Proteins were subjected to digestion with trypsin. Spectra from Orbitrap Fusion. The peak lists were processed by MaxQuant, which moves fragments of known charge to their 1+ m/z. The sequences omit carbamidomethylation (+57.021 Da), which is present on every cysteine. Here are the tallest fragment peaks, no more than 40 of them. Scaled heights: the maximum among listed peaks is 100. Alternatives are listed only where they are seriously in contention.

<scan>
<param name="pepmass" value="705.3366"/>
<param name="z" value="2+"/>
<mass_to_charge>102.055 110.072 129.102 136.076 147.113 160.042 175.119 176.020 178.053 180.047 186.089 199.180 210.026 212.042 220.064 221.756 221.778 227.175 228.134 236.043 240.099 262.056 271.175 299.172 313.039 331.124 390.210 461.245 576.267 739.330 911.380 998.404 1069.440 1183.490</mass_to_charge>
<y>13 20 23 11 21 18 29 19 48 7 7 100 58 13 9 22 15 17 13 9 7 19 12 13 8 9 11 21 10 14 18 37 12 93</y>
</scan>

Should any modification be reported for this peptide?
No reportable modification.

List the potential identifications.
ILGGASGDYDAGGTR [99%]

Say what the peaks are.
y1+ 175.119 | y4+ 390.210 | y5+ 461.245 | y6+ 576.267 | y7+ 739.330 | y9+ 911.380 | y10+ 998.404 | y11+ 1069.440 | y13+ 1183.490 | b2+ 227.175 | a2+ 199.180 | internal LGG 228.134 | internal LGGA 299.172 | internal ASGD 331.124 | imm(Y) 136.076

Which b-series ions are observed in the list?
b2.